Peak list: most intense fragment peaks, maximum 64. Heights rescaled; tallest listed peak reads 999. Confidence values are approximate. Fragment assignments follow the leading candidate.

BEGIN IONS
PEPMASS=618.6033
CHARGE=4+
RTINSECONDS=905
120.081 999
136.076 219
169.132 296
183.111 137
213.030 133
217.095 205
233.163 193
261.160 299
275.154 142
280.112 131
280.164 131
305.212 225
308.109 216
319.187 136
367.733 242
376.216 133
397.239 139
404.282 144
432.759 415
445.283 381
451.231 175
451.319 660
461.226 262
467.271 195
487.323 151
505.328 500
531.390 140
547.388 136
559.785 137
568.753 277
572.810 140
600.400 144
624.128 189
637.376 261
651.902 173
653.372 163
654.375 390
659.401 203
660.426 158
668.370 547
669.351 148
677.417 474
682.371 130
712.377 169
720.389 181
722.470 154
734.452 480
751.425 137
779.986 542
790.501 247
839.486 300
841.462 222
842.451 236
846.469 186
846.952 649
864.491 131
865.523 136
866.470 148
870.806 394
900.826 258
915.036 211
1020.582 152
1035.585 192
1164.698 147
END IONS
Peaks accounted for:
y1 +K[+304.2071] 451.319
y3 +PW 734.452
y3 2+ 367.733
y12 2+ 841.462
b4 677.417
b5 +L 790.501
y4-NH3 864.491
y4-NH3 2+ 432.759
b4-H2O 659.401
Imm-F 120.081
Possible peptides: {"[+304.2071]-GLTTLVLVNSAC[+57.0215]GFPWK[+304.2071]": 0.90}
Mods: a TMTpro tag on the N-terminus, carbamidomethylation on C12 and a TMTpro tag on K17
Precursor error: -2.5 ppm
Explained intensity: 26%
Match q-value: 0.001
Species: Homo sapiens

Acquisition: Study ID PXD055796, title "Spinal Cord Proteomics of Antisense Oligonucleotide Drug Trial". Sampled organism(s): Homo sapiens. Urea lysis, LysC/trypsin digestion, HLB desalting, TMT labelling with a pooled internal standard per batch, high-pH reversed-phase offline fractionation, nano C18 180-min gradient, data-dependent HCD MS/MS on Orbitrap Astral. Conditions of this sample: run type: fraction series; material: spinal cord tissue; extract: high-pH reversed-phase peptide fraction; fraction: 57. Peptides were produced with trypsin as the protease. Instrument: Orbitrap Astral, HCD.